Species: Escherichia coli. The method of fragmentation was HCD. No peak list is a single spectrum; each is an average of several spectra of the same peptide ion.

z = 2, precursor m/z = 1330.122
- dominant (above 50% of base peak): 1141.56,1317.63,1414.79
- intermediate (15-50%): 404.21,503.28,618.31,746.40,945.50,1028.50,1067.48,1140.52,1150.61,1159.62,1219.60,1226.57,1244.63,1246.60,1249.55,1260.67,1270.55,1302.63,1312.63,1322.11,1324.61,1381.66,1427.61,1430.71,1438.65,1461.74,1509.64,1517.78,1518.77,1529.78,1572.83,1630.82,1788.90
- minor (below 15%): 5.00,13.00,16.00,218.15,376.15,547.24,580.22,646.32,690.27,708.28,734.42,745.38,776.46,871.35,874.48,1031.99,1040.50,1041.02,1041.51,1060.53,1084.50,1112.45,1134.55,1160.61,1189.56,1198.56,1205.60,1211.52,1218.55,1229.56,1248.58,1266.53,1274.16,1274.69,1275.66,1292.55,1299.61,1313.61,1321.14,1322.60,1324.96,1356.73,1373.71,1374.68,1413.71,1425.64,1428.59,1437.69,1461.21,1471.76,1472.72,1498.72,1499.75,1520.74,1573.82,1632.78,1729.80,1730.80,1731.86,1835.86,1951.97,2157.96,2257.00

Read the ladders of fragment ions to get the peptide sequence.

Given a precursor m/z of 1330.122 and a charge of 2+, the neutral mass equals 2658.229 Da.

y ions: C-terminus first, starting mass water plus a proton (19.018):
y2 218.15: +199.13 = possibly A + K (order not shown)
y? 404.21: +186.06 = possibly W, or A + D, or E + G (order not shown)
y? 503.28: +99.07 = V
y? 618.31: +115.03 = D
y? 746.40: +128.09 = K
y? 874.48: +128.08 = Q
y? 945.50: +71.02 = A
y? 1060.53: +115.03 = D
y? 1189.56: +129.03 = E
y? 1246.60: +57.04 = G
y? 1317.63: +71.03 = A
y? 1430.71: +113.08 = L/I
y? 1529.78: +99.07 = V
y? 1630.82: +101.04 = T
y? 1731.86: +101.04 = T
y? 1788.90: +57.04 = G
y? 1951.97: +163.07 = Y
Remaining mass between the last y ion and MH+: 707.27 = unidentified residues

b ions: N-terminus first, starting mass one proton (1.007):
b? 580.22: +579.21 = unidentified residues
b? 708.28: +128.06 = Q
b? 871.35: +163.07 = Y

What the steps support is [579.21]QYGTTVLAGEDAQKDV[186.06][199.13]; they leave the rest open. Read L as L or I.

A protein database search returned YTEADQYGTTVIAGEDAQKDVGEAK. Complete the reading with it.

579.21: YTEAD, 579.218 by calculation
186.06: GE, 186.064 by calculation
199.13: AK, 199.132 by calculation
Whole peptide: calculated 2658.230 Da, measured 2658.229.

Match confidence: very strong
Assigned peaks: 1317.63 [y(13)]; 1246.60 [y(12)]; 1430.71 [y(14)]; 945.50 [y(9)]; 1788.90 [y(18)]; 503.28 [y(5)]; 404.21 [y(4)]; 746.40 [y(7)]; 1529.78 [y(15)]; 618.31 [y(6)]; 1630.82 [y(16)]; 1324.61 [b(12)-H2O]; 1248.58 [y(24)++]; 1060.53 [y(10)]; 1189.56 [y(11)]; 1731.86 [y(17)]; 1211.52 [b(11)-H2O]; 871.35 [b(7)]; 1951.97 [y(19)]; 1321.14 [parent-H2O++]; 708.28 [b(6)]; 874.48 [y(8)]; 1413.71 [y(14)-NH3]; 218.15 [y(2)]; 376.15 [b(3)-H2O]; 580.22 [b(5)]; 1031.99 [y(20)-NH3++]; 1299.61 [y(13)-H2O]; 1040.50 [y(20)++]; 690.27 [b(6)-H2O]; 1112.45 [b(10)-H2O]